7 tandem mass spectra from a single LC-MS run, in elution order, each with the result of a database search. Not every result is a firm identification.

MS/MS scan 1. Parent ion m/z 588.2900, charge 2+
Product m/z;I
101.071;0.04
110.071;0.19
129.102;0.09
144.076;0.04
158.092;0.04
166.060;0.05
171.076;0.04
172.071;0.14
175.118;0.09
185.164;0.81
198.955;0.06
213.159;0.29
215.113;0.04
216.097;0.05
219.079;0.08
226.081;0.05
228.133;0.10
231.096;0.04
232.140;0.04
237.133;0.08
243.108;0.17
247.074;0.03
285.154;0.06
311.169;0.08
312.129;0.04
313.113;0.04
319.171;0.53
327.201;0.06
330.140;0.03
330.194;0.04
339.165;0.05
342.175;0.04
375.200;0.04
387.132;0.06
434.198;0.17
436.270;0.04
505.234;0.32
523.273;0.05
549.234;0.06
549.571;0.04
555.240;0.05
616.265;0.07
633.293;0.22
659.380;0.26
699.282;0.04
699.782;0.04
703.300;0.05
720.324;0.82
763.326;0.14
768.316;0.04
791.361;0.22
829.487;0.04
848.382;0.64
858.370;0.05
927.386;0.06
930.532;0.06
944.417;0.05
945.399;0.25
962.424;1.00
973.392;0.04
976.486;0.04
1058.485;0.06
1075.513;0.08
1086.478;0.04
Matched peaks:
* 175.12 = y1
* 232.14 = y2
* 319.17 = y3
* 434.20 = y4
* 505.23 = y5
* 633.29 = y6
* 720.32 = y7
* 791.36 = y8
* 848.38 = y9
* 962.42 = y10
* 1075.51 = y11
* 213.16 = b2
* 327.20 = b3
* 158.09 = y1-NH3
* 215.11 = y2-NH3
* 616.27 = y6-NH3
* 703.30 = y7-NH3
* 944.42 = y10-H2O
* 945.40 = y10-NH3
* 1058.49 = y11-NH3
* 185.16 = a2
* 144.08 = NG-CO internal
* 172.07 = NG internal
* 216.10 = SQ internal
* 228.13 = LN internal
* 243.11 = NGA internal
* 285.15 = LNG internal
* 330.14 = NGAS internal
* 101.07 = Imm-Q
Interpretation: VLNGASQADSGR with an M+1 precursor (confidence 90%)

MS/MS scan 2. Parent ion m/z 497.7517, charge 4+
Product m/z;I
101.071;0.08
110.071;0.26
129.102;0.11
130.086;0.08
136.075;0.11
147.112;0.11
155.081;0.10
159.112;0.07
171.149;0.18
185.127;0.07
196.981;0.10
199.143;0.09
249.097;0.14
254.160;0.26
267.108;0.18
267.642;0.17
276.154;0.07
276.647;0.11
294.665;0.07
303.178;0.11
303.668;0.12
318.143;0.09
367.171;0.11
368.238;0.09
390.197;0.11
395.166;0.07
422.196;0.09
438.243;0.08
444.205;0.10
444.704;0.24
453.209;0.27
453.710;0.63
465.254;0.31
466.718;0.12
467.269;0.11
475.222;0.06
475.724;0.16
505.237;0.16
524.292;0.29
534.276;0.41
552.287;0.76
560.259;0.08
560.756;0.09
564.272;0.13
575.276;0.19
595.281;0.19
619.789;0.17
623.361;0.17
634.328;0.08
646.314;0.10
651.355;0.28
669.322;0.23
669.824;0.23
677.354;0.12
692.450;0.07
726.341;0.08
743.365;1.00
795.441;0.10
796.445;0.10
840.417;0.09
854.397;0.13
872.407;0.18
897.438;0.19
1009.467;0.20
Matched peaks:
* 147.11 = y1
* 276.15 = y2
* 390.20 = y3
* 575.28 = y5
* 646.31 = y6
* 743.37 = y7
* 872.41 = y8
* 1009.47 = y9
* 505.24 = y9(2+)
* 619.79 = y11(2+)
* 669.32 = y12(2+)
* 254.16 = b2
* 465.25 = b4
* 552.29 = b5
* 276.65 = b5(2+)
* 651.36 = b6
* 129.10 = y1-H2O
* 130.09 = y1-NH3
* 726.34 = y7-NH3
* 854.40 = y8-H2O
* 560.26 = y10-H2O(2+)
* 560.76 = y10-NH3(2+)
* 534.28 = b5-H2O
* 267.64 = b5-H2O(2+)
* 634.33 = b6-NH3
* 524.29 = a5
* 623.36 = a6
* 171.15 = VV-CO internal
* 199.14 = VV internal
* 249.10 = HE-H2O internal
* 267.11 = HE internal
* 367.17 = TQH internal
* 395.17 = QHE internal
* 101.07 = Imm-Q
* 110.07 = Imm-H
* 669.82 = y12(2+)+i
Interpretation: RPPNSVVTQHEPAGQNEK (confidence 99%)

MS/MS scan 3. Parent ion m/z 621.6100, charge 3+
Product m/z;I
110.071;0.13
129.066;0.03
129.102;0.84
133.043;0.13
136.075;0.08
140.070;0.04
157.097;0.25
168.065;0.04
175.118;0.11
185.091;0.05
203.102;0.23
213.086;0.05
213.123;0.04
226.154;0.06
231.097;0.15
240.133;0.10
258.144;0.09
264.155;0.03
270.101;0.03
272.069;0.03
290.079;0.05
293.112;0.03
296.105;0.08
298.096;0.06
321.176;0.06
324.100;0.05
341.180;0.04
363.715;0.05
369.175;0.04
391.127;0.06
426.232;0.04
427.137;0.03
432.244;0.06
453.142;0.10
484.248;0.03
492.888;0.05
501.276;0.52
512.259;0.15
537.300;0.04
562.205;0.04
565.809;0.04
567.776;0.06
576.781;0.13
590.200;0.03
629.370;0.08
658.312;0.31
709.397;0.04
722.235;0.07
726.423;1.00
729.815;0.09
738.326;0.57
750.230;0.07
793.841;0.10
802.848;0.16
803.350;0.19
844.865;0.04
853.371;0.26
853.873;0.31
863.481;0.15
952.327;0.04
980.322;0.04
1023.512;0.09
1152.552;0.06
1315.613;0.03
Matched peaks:
* 175.12 = y1
* 501.28 = y4
* 629.37 = y5
* 726.42 = y6
* 363.72 = y6(2+)
* 863.48 = y7
* 432.24 = y7(2+)
* 1023.51 = y8
* 512.26 = y8(2+)
* 1152.55 = y9
* 576.78 = y9(2+)
* 1315.61 = y10
* 658.31 = y10(2+)
* 738.33 = y11(2+)
* 802.85 = y12(2+)
* 853.37 = y13(2+)
* 157.10 = b2
* 258.14 = b3
* 729.82 = b12(2+)
* 484.25 = y4-NH3
* 709.40 = y6-NH3
* 567.78 = y9-H2O(2+)
* 793.84 = y12-H2O(2+)
* 844.87 = y13-NH3(2+)
* 240.13 = b3-H2O
* 369.18 = b4-H2O
* 129.10 = a2
* 203.10 = TE-CO internal
* 213.09 = TE-H2O internal
* 226.15 = PK internal
* 231.10 = TE internal
* 270.10 = C[+57.0215]H-CO internal
* 272.07 = EC[+57.0215]-H2O internal
* 290.08 = EC[+57.0215] internal
* 293.11 = YE internal
* 296.11 = C[+57.0215]Y-CO internal
* 298.10 = C[+57.0215]H internal
* 324.10 = C[+57.0215]Y internal
* 391.13 = TEC[+57.0215] internal
* 427.14 = EC[+57.0215]H internal
* 453.14 = EC[+57.0215]Y internal
* 590.20 = YEC[+57.0215]H internal
* 110.07 = Imm-H
* 133.04 = Imm-C(cam)
* 136.08 = Imm-Y
* 803.35 = y12(2+)+i
* 853.87 = y13(2+)+i
Interpretation: GVTEC[+57.0215]YEC[+57.0215]HPKPTQR with an M+1 precursor (confidence 90%)

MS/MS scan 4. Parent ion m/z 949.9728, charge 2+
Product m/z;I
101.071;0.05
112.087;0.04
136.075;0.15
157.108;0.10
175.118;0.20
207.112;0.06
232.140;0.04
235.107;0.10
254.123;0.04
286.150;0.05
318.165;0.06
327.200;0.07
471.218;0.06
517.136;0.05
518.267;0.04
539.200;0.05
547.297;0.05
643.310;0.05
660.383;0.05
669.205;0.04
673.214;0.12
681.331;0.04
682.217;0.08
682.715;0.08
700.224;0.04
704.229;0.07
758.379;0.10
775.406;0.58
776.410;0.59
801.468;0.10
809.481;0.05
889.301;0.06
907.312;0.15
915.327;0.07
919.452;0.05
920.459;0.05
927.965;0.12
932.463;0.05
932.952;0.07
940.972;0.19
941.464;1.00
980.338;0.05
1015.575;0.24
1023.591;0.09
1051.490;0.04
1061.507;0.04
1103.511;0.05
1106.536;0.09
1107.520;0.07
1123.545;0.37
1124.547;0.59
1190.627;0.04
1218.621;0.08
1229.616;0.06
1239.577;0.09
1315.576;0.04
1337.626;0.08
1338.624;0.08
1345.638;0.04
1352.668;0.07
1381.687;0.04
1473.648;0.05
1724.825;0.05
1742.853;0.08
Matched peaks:
* 175.12 = y1
* 518.27 = y5
* 681.33 = y6
* 1124.55 = y10
* 1239.58 = y11
* 1352.67 = y12
* 1742.85 = y15
* 547.30 = b4
* 660.38 = b5
* 775.41 = b6
* 1218.62 = b10
* 1381.69 = b11
* 1724.83 = b15
* 157.11 = y1-H2O
* 286.15 = y2-NH3
* 1106.54 = y10-H2O
* 1107.52 = y10-NH3
* 254.12 = b2-NH3
* 758.38 = b6-NH3
* 940.97 = prec-H2O(2+)
* 941.46 = prec-NH3(2+)
* 101.07 = Imm-Q
* 112.09 = Imm-R-NH3
* 136.08 = Imm-Y
Interpretation: RNYILDQ[+0.9840]TNVYGSAQR (confidence 50%); RNYILDQTN[+0.9840]VYGSAQR (confidence 40%)

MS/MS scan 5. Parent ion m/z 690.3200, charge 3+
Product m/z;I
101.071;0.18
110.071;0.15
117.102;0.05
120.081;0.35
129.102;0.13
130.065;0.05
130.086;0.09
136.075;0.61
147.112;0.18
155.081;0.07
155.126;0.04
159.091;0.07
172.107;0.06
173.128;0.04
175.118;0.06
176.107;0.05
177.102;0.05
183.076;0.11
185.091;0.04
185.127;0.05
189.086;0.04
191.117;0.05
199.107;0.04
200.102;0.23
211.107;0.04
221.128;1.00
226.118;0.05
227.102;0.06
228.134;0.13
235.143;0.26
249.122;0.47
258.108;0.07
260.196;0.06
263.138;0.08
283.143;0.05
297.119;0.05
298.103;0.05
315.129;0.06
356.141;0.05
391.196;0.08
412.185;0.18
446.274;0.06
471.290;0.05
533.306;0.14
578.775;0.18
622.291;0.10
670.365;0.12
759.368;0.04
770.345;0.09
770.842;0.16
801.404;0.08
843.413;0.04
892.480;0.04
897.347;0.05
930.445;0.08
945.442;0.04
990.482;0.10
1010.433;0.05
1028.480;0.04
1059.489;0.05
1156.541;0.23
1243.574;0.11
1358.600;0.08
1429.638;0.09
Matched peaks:
* 147.11 = y1
* 260.20 = y2
* 446.27 = y3
* 533.31 = y4
* 670.37 = y5
* 801.40 = y6
* 930.45 = y7
* 1059.49 = y8
* 1156.54 = y9
* 578.78 = y9(2+)
* 1243.57 = y10
* 622.29 = y10(2+)
* 1358.60 = y11
* 1429.64 = y12
* 249.12 = b2
* 412.19 = b3
* 129.10 = y1-H2O
* 130.09 = y1-NH3
* 770.35 = y13-H2O(2+)
* 770.84 = y13-NH3(2+)
* 221.13 = a2
* 172.11 = QA-CO internal
* 185.09 = SP internal
* 199.11 = PE-CO internal
* 200.10 = QA internal
* 227.10 = PE internal
* 228.13 = VQ internal
* 235.14 = YV-CO internal
* 263.14 = YV internal
* 315.13 = QAD internal
* 356.14 = PEE internal
* 391.20 = YVQ internal
* 101.07 = Imm-Q
* 110.07 = Imm-H
* 120.08 = Imm-F
* 136.08 = Imm-Y
* 159.09 = Imm-W
Interpretation: TFYVQADSPEEMHSWIK with an M+1 precursor (confidence 90%)

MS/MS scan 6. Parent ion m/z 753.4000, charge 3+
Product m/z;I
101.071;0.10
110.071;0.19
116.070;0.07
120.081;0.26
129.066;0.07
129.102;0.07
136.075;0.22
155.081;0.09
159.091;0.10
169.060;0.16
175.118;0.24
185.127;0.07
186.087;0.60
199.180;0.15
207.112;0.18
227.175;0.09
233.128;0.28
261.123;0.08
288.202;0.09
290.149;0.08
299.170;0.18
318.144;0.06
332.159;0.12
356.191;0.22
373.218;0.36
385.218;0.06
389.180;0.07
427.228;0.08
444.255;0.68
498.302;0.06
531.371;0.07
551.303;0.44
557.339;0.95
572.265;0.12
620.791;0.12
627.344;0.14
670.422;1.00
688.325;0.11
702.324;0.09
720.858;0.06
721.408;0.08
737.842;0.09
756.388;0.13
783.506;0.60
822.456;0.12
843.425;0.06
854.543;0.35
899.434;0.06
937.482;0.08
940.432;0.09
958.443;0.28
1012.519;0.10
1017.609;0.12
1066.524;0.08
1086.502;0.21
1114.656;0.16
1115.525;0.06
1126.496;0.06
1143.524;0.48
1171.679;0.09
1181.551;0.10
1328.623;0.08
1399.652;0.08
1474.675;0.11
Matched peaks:
* 175.12 = y1
* 373.22 = y3
* 444.26 = y4
* 557.34 = y5
* 670.42 = y6
* 783.51 = y7
* 854.54 = y8
* 1017.61 = y9
* 1114.66 = y10
* 1171.68 = y11
* 385.22 = b3
* 498.30 = b4
* 627.34 = b5
* 756.39 = b6
* 843.43 = b7
* 958.44 = b8
* 1086.50 = b9
* 1143.52 = b10
* 572.27 = b10(2+)
* 620.79 = b11(2+)
* 702.32 = b12(2+)
* 1474.68 = b13
* 737.84 = b13(2+)
* 356.19 = y3-NH3
* 427.23 = y4-NH3
* 940.43 = b8-H2O
* 1126.50 = b10-NH3
* 1115.53 = a10
* 155.08 = GP internal
* 185.13 = AI internal
* 186.09 = QG internal
* 199.18 = II-CO internal
* 227.18 = II internal
* 233.13 = PY-CO internal
* 261.12 = PY internal
* 318.14 = GPY internal
* 332.16 = PYA internal
* 389.18 = GPYA internal
* 101.07 = Imm-Q
* 136.08 = Imm-Y
Interpretation: IDRIEESDQGPYAIILAPTR with an M+1 precursor (confidence 90%)

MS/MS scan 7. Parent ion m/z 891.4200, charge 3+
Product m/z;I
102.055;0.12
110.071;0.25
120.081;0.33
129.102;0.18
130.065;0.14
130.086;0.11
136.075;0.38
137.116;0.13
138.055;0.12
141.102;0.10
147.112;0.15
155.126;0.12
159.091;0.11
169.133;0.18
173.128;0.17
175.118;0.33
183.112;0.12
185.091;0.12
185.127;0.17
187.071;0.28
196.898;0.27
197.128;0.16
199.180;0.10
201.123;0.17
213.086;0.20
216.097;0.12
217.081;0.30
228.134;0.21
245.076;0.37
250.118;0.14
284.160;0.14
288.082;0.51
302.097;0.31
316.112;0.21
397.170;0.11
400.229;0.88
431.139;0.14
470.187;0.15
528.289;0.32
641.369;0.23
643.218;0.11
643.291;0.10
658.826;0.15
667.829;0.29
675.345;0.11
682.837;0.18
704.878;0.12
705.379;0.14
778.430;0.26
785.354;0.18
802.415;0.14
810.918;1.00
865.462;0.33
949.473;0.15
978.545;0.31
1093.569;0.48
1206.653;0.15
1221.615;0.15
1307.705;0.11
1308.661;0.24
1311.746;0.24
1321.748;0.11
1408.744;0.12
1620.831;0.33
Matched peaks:
* 175.12 = y1
* 400.23 = y3
* 528.29 = y4
* 641.37 = y5
* 778.43 = y6
* 865.46 = y7
* 978.55 = y8
* 1093.57 = y9
* 1206.65 = y10
* 1307.71 = y11
* 1408.74 = y12
* 704.88 = y12(2+)
* 1620.83 = y14
* 810.92 = y14(2+)
* 949.47 = y16(2+)
* 245.08 = b2
* 302.10 = b3
* 431.14 = b4
* 643.22 = b6-H2O
* 217.08 = a2
* 173.13 = LS-CO internal
* 183.11 = LS-H2O internal
* 185.09 = PD-CO internal
* 187.07 = EG internal
* 201.12 = LS internal
* 213.09 = PD internal
* 228.13 = LN internal
* 316.11 = EGE internal
* 643.29 = PDTTID internal
* 102.06 = Imm-E
* 110.07 = Imm-H
* 136.08 = Imm-Y
* 705.38 = y12(2+)+i
Interpretation: DEGEETLNYPDTTIDLSHLQPQR with an M+1 precursor (confidence 90%)

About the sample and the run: Organism(s): Homo sapiens. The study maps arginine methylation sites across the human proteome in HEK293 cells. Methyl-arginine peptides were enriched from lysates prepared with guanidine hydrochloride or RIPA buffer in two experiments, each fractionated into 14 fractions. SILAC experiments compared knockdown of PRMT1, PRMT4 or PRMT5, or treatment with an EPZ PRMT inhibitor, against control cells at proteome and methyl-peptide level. Conditions of this sample: strain: HEK293; material: cells; extract: total proteome; method: SILAC labelling; fraction: 14. Proteins were digested with trypsin. Fragmentation mode: HCD.